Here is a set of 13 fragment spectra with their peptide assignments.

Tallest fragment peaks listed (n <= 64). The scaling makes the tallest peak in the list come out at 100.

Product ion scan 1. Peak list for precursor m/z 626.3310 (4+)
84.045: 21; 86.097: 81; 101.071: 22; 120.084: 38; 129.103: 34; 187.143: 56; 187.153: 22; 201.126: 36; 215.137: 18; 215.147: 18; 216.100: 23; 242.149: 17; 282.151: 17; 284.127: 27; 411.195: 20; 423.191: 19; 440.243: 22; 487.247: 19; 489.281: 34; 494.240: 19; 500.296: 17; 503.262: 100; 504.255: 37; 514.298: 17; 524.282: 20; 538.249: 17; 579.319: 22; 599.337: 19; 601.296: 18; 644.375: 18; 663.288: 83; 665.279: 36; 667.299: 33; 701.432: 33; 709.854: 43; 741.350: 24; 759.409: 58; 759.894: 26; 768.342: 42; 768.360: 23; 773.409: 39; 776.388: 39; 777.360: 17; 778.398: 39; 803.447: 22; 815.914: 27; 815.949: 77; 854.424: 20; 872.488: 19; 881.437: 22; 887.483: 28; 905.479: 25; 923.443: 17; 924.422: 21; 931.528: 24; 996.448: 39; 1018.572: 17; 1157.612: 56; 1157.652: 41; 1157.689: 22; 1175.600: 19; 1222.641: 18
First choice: EEISATQIIVC[Carbamidomethyl]TPEKWDIITR, probable, 90%
Molecular formula: C110H180N28O36S | Protein: U5 small nuclear ribonucleoprotein 200 kDa helicase (SNRNP200, O75643) | Observed mass: 2501.295 Da
Identified fragments: 84.045: immonium E-H2O | 86.097: immonium L/I | 101.071: immonium Q | 579.319: y9++ | 709.854: y11++ | 741.350: b7-H2O | 803.447: y6 | 815.949: y13++ | 854.424: b8-H2O | 872.488: y14++ | 931.528: y7 | 1157.612: y9

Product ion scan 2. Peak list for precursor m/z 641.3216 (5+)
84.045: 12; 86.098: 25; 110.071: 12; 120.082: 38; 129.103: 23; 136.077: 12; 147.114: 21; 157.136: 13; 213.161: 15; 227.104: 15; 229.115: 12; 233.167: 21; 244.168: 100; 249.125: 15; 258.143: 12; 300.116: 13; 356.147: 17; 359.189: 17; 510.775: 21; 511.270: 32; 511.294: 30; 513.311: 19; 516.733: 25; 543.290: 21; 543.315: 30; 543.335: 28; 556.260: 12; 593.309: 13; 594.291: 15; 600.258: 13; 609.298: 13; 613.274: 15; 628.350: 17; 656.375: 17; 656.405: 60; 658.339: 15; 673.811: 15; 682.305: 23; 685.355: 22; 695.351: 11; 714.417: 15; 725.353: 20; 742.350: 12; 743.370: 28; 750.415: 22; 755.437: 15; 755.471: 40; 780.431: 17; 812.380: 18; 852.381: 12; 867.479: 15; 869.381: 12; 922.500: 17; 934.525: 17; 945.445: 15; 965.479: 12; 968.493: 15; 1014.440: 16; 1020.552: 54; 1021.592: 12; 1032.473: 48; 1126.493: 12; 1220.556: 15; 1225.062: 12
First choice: RKLDDDSDSPSFFEEKPEEPVVLALDPK, probable, 90%
Molecular formula: C142H220N34O50 | Protein: Activity-dependent neuroprotector homeobox protein (ADNP, Q9H2P0) | Observed mass: 3201.572 Da
Identified fragments: 84.045: immonium E-H2O | 86.098: immonium L/I | 120.082: immonium F | 129.103: y1-H2O | 147.114: y1 | 213.161: int. VL | 227.104: int. PE | 244.168: y2 | 356.147: int. PEE | 359.189: y3 | 513.311: b4 | 516.733: b9++ | 543.315: y5 | 556.260: b10-H2O++ | 600.258: b11-NH3++ | 628.350: b5 | 656.405: y6 | 682.305: b12++ | 725.353: b6-H2O | 743.370: b6 | 755.471: y7 | 812.380: b7-H2O | 945.445: b8 | 1014.440: b9-H2O | 1032.473: b9 | 1126.493: b19++

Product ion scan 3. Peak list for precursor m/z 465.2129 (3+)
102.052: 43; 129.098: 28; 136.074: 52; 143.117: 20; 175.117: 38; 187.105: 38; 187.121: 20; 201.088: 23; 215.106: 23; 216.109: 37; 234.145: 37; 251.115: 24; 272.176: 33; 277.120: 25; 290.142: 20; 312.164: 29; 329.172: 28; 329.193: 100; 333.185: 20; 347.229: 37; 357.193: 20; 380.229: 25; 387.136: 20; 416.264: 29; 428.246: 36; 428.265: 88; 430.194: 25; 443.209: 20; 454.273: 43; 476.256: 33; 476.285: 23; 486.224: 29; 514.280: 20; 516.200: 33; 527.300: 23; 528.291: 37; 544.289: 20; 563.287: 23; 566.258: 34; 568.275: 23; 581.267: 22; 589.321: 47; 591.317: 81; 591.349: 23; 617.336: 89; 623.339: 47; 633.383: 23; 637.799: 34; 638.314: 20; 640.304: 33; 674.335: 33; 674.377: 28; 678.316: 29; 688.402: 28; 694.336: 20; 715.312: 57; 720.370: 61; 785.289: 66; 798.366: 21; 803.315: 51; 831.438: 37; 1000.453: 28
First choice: GTGEAEEEYVGPR, confident, 99%
Molecular formula: C58H88N16O24 | Protein: Bystin (BYSL, Q13895) | Observed mass: 1392.617 Da
Identified fragments: 136.074: immonium Y | 175.117: y1 | 272.176: y2 | 312.164: y3-NH3 | 329.193: y3 | 428.265: y4 | 581.267: y10-NH3++ | 591.317: y5 | 720.370: y6 | 785.289: b8-H2O | 803.315: b8

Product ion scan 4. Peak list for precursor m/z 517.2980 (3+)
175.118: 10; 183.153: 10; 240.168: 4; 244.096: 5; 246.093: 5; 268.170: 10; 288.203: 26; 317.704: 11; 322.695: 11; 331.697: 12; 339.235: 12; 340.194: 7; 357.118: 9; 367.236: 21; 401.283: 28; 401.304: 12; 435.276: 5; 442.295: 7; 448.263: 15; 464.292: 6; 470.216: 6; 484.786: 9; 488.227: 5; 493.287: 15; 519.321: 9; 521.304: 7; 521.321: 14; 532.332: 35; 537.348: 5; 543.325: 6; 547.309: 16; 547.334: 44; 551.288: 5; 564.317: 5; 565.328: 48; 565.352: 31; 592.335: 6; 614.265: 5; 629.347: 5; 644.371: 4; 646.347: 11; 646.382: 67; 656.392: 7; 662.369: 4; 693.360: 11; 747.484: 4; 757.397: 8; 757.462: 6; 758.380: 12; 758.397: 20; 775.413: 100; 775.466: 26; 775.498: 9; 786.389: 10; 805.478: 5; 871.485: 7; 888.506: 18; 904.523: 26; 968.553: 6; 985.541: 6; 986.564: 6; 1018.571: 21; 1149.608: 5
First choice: VPGLPTPIENMILR, probable, 95%
Molecular formula: C70H120N18O19S | Protein: Pre-mRNA-processing-splicing factor 8 (PRPF8, Q6P2Q9) | Observed mass: 1548.872 Da
Identified fragments: 175.118: y1 | 244.096: int. EN | 246.093: int. NM | 268.170: int. PGL | 288.203: y2 | 367.236: b4 | 401.283: y3 | 464.292: b5 | 493.287: y8++ | 532.332: y4 | 537.348: a6 | 547.334: b6-H2O | 565.328: b6 | 592.335: y10++ | 629.347: y5-NH3 | 644.371: b7-H2O | 646.382: y5 | 747.484: a8 | 757.397: y6-H2O | 757.462: b8-H2O | 758.380: y6-NH3 | 775.413: y6 | 775.466: b8 | 871.485: y7-NH3 | 888.506: y7 | 904.523: b9 | 985.541: y8 | 1018.571: b10 | 1149.608: b11

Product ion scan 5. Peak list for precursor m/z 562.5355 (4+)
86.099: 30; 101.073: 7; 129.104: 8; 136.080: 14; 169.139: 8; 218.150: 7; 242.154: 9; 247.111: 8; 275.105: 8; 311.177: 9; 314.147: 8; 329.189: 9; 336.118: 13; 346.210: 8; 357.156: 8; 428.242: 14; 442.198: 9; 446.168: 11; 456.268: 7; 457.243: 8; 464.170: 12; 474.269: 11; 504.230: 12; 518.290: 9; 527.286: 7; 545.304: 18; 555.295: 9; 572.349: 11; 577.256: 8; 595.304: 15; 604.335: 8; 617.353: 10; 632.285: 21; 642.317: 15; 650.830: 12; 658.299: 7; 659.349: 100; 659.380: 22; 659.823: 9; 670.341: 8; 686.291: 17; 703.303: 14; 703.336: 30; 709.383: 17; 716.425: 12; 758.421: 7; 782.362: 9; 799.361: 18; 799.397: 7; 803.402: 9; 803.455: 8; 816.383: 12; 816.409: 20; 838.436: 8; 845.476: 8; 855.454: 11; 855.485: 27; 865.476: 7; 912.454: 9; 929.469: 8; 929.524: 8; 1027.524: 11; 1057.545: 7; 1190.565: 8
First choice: NNQFQALLQYGDPVNAQQAK, confident, 99%
Molecular formula: C98H151N29O32 | Protein: Polypyrimidine tract-binding protein 2 (PTBP2, Q9UKA9) | Observed mass: 2246.113 Da
Identified fragments: 86.099: immonium L/I | 129.104: y1-H2O | 218.150: y2 | 314.147: int. NAQ | 336.118: int. YGD | 346.210: y3 | 357.156: b3 | 428.242: y8++ | 457.243: y4-NH3 | 474.269: y4 | 504.230: b4 | 545.304: y5 | 632.285: b5 | 642.317: y6-NH3 | 650.830: y12-H2O++ | 659.349: y6 | 659.823: y12++ | 686.291: b6-NH3 | 703.303: b6 | 758.421: y7 | 799.361: b7-NH3 | 816.409: b7 | 838.436: y8-NH3 | 855.454: y8 | 912.454: b8-NH3 | 929.469: b8 | 1027.524: y10 | 1057.545: b9 | 1190.565: y11

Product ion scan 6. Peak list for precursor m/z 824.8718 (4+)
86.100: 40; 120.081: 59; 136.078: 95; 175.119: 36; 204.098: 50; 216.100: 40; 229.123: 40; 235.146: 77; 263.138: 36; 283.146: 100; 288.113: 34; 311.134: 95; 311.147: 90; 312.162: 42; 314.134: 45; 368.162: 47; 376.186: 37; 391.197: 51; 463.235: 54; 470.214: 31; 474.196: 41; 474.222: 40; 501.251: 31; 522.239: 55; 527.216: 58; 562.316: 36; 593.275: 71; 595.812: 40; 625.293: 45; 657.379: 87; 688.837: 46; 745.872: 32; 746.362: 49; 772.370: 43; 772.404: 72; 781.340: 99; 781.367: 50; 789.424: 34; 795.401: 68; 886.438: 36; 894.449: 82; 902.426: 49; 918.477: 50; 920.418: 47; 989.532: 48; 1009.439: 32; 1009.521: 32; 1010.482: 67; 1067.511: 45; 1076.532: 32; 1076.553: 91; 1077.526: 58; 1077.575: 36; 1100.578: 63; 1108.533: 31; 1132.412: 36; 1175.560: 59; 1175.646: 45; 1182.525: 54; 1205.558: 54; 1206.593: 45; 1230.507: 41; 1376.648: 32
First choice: NGEENKDDDNVFSSNLPSEPVDISTAMSER, probable, 90%
Molecular formula: C134H210N38O57S | Protein: Protein SON (SON, P18583) | Observed mass: 3295.458 Da
Identified fragments: 86.100: immonium L/I | 120.081: immonium F | 175.119: y1 | 391.197: y3 | 522.239: y4 | 593.275: y5 | 781.340: y7 | 894.449: y8 | 1108.533: y10 | 1230.507: b11

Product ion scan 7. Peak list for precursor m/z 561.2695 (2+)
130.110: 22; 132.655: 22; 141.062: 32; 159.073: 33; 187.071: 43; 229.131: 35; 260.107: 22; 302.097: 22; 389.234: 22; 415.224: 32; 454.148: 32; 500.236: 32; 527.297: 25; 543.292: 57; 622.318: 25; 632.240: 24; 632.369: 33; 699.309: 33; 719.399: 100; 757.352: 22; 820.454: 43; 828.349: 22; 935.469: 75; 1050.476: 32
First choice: ADDTSAATIEK, confident, 99%
Molecular formula: C45H76N12O21 | Protein: WW domain-binding protein 11 (WBP11, Q9Y2W2) | Observed mass: 1120.524 Da
Identified fragments: 187.071: b2 | 302.097: b3 | 389.234: y3 | 632.240: b7 | 632.369: y6 | 719.399: y7 | 820.454: y8 | 935.469: y9 | 1050.476: y10

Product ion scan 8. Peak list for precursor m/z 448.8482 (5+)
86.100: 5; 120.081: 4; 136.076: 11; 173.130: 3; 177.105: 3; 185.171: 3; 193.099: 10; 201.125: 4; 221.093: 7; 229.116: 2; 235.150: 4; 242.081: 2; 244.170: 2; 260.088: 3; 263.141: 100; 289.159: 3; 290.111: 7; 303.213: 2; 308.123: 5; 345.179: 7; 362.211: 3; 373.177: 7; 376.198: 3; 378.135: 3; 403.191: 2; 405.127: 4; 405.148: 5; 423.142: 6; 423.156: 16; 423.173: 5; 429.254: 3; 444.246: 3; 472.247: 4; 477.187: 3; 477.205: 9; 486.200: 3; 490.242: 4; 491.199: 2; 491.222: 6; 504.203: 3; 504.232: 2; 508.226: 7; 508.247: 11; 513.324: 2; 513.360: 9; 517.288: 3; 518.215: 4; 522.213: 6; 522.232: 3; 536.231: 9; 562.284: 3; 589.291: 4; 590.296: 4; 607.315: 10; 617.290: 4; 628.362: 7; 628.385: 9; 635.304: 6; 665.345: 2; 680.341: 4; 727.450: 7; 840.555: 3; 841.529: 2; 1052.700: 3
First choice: GYSLVSGGTDNHLVLVDLRPK, probable, 90%
Molecular formula: C99H162N28O31 | Protein: Serine hydroxymethyltransferase, mitochondrial (SHMT2, P34897) | Observed mass: 2239.205 Da
Identified fragments: 86.100: immonium L/I | 136.076: immonium Y | 193.099: a2 | 221.093: b2 | 244.170: y2 | 290.111: b3-H2O | 308.123: b3 | 403.191: b4-H2O | 513.360: y4 | 589.291: b6-H2O | 607.315: b6 | 628.385: y5 | 727.450: y6 | 840.555: y7 | 1052.700: y9

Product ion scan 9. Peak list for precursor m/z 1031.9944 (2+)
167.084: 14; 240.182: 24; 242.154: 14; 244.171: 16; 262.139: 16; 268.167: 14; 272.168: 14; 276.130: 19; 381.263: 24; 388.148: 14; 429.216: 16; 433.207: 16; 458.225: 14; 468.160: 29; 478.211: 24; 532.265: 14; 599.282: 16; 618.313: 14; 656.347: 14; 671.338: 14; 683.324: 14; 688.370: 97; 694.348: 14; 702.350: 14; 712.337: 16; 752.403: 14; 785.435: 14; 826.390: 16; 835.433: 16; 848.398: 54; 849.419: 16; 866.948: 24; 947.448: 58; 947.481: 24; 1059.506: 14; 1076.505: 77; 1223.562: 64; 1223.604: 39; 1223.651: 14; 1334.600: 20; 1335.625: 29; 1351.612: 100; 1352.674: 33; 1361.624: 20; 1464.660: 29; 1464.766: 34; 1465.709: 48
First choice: EDSPGLLQFEVC[Carbamidomethyl]PLSESR, probable, 90%
Molecular formula: C88H139N23O32S | Protein: Mediator of RNA polymerase II transcription subunit 1 (MED1, Q15648) | Observed mass: 2061.974 Da
Identified fragments: 276.130: int. QF | 468.160: b5-H2O | 671.338: y6-NH3 | 688.370: y6 | 694.348: b7-H2O | 712.337: b7 | 848.398: y7 | 947.448: y8 | 1076.505: y9 | 1223.562: y10 | 1334.600: y11-NH3 | 1351.612: y11

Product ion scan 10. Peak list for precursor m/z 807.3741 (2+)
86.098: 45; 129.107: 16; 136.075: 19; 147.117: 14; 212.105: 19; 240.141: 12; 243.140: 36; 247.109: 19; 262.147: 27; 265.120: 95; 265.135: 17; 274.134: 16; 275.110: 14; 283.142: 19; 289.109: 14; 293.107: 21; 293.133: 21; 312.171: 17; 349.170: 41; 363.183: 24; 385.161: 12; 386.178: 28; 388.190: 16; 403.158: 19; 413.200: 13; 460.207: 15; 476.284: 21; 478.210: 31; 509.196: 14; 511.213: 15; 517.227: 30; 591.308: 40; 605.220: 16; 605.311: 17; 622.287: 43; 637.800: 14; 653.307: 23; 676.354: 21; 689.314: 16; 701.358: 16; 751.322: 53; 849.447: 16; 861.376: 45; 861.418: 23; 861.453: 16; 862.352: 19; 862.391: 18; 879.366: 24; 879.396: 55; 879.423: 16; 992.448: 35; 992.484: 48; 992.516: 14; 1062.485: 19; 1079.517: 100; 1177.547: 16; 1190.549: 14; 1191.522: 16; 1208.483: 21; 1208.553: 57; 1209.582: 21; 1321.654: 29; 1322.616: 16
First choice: EYLESLQC[Carbamidomethyl]LESDK, confident, 99%
Molecular formula: C68H108N16O27S | Observed mass: 1612.734 Da
Identified fragments: 86.098: immonium L/I | 136.075: immonium Y | 147.117: y1 | 262.147: y2 | 265.120: a2 | 275.110: b2-H2O | 349.170: y3 | 388.190: b3-H2O | 460.207: y4-H2O | 478.210: y4 | 517.227: b4-H2O | 591.308: y5 | 622.287: b5 | 751.322: y6 | 861.376: y7-H2O | 862.352: y7-NH3 | 879.396: y7 | 992.484: y8 | 1062.485: y9-NH3 | 1079.517: y9 | 1190.549: y10-H2O | 1191.522: y10-NH3 | 1208.553: y10 | 1321.654: y11

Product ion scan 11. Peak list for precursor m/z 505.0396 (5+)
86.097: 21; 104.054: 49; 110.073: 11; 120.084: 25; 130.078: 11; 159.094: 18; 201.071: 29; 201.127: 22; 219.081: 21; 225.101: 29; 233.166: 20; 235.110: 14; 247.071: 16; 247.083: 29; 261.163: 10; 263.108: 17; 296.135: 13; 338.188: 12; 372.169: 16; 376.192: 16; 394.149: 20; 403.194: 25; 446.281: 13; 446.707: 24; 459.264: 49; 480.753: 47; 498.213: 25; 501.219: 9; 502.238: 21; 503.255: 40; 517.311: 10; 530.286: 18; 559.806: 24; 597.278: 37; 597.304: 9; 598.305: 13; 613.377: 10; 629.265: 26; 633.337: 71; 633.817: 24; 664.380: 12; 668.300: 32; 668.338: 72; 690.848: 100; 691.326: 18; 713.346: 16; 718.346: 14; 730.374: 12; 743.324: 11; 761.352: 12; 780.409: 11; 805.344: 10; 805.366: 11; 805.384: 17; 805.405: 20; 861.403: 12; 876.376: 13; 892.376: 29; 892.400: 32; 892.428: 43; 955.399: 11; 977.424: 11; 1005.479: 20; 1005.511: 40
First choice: SHFEQWGTLTDC[Carbamidomethyl]VVMRDPNTK, probable, 90%
Molecular formula: C108H165N31O35S2 | Observed mass: 2520.162 Da
Identified fragments: 86.097: immonium L/I | 104.054: immonium M | 110.073: immonium H | 120.084: immonium F | 159.094: immonium W | 225.101: b2 | 372.169: b3 | 459.264: y4 | 480.753: y8++ | 501.219: b4 | 530.286: y9++ | 629.265: b5 | 713.346: y6-NH3 | 718.346: y12++ | 730.374: y6 | 955.399: b8-H2O

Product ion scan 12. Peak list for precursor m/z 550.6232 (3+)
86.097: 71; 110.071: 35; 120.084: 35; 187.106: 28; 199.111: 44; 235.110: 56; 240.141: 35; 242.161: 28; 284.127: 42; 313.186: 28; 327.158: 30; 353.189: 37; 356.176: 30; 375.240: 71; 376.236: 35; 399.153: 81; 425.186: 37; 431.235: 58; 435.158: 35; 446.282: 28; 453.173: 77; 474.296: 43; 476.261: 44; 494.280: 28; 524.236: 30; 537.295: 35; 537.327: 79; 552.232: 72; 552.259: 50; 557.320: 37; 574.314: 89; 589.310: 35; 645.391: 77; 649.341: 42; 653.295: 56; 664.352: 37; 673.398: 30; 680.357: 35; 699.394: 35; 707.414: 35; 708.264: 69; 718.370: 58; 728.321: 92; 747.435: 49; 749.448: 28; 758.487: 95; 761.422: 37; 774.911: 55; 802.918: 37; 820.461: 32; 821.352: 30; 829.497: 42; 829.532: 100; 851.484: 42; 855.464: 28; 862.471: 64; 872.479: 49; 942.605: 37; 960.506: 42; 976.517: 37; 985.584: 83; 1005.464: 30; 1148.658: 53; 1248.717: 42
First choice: DFGEC[Carbamidomethyl]VIALQASVIK, probable, 90%
Molecular formula: C73H120N18O23S | Protein: Tyrosine-protein kinase BAZ1B (BAZ1B, Q9UIG0) | Observed mass: 1648.848 Da
Identified fragments: 86.097: immonium L/I | 120.084: immonium F | 235.110: a2 | 645.391: y6 | 708.264: b6 | 758.487: y7 | 821.352: b7 | 942.605: y9 | 1005.464: b9

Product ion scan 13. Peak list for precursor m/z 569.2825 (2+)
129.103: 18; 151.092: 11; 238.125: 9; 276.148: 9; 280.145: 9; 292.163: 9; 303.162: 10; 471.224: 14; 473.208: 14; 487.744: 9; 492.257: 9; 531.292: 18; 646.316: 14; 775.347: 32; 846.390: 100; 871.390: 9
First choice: YKAEDEVQR, probable, 95%
Molecular formula: C48H76N14O18 | Observed mass: 1136.550 Da
Identified fragments: 292.163: b2 | 473.208: b8-H2O++ | 487.744: y8++ | 531.292: y4 | 646.316: y5 | 775.347: y6 | 846.390: y7

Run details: Organism of origin: Homo sapiens. Deep single-shot proteome profiling of a human induced pluripotent stem cell line using a two-meter monolithic silica C18 capillary column without prefractionation. There are no experimental groups; runs appear to be repeated analyses of three samples. Proteolysis: trypsin. Analysis was carried out on TripleTOF 5600.